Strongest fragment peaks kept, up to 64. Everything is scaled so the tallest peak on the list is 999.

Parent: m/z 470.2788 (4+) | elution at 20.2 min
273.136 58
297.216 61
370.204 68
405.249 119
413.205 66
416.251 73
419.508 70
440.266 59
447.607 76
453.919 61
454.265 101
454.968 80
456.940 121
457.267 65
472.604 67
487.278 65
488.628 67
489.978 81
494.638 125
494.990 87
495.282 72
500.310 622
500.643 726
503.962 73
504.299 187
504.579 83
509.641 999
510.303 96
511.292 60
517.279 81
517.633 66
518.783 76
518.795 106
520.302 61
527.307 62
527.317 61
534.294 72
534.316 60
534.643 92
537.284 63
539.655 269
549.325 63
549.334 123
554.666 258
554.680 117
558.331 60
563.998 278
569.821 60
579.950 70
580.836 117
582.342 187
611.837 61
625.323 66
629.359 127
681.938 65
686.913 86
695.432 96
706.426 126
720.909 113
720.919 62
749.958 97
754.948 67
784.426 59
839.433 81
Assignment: LRPAQNRAQKLLHYLG
Match confidence: highly likely, 90%
Modifications: none
Precursor error: +6.0 ppm
Explained intensity: 25%
Bond coverage: 6 of 15
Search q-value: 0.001
Order taken from the database: L1-A4, Q5-A8, Q9-K10, L15-G16
Peak assignments:
273.136 58 unknown
297.216 61 unknown
370.204 68 unknown
405.249 119 unknown
413.205 66 unknown
416.251 73 unknown
419.508 70 unknown
440.266 59 unknown
447.607 76 unknown
453.919 61 unknown
454.265 101 b8(2+)
454.968 80 unknown
456.940 121 unknown
457.267 65 unknown
472.604 67 unknown
487.278 65 unknown
488.628 67 unknown
489.978 81 unknown
494.638 125 unknown
494.990 87 unknown
495.282 72 unknown
500.310 622 unknown
500.643 726 unknown
503.962 73 unknown
504.299 187 unknown
504.579 83 unknown
509.641 999 b13(3+)
510.303 96 unknown
511.292 60 unknown
517.279 81 unknown
517.633 66 unknown
518.783 76 unknown
518.795 106 unknown
520.302 61 unknown
527.307 62 unknown
527.317 61 unknown
534.294 72 unknown
534.316 60 unknown
534.643 92 unknown
537.284 63 unknown
539.655 269 unknown
549.325 63 b5-NH3
549.334 123 unknown
554.666 258 unknown
554.680 117 unknown
558.331 60 unknown
563.998 278 b14(3+)
569.821 60 unknown
579.950 70 unknown
580.836 117 unknown
582.342 187 b10(2+)
611.837 61 unknown
625.323 66 unknown
629.359 127 unknown
681.938 65 unknown
686.913 86 b12-NH3(2+)
695.432 96 b12(2+)
706.426 126 unknown
720.909 113 y12(2+)
720.919 62 unknown
749.958 97 unknown
754.948 67 b13-H2O(2+)
784.426 59 unknown
839.433 81 unknown

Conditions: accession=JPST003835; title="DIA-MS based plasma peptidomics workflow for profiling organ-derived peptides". The sample was taken from Mus musculus. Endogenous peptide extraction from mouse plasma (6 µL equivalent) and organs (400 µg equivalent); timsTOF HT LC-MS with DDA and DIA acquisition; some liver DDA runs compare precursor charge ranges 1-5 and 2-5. Protease treatment was omitted before the peptides were measured. Tandem mass spectra were obtained on timsTOF HT.